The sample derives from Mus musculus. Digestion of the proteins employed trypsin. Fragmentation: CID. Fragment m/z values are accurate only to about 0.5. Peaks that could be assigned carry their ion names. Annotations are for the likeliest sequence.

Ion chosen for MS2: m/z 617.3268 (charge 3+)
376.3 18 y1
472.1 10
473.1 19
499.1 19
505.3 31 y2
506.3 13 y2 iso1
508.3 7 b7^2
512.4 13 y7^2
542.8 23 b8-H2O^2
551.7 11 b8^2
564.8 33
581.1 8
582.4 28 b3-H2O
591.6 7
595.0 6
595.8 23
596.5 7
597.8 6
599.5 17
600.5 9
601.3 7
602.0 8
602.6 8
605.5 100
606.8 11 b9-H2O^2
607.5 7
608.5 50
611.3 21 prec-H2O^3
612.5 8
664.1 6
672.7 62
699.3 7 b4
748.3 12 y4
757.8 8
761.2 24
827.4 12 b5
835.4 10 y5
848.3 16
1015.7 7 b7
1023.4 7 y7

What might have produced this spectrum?
1) [TMT6plex]-QQNVQSTSQDEK[TMT6plex]: very strong, 99%

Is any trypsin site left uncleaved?
Count: 0.

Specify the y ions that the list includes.
y1, y2, y4, y5 and y7.

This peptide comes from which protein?
WASH complex subunit 4 (Washc4, Q3UMB9), residues 1090 to 1101.

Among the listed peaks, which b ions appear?
b4, b5, b7 and b8.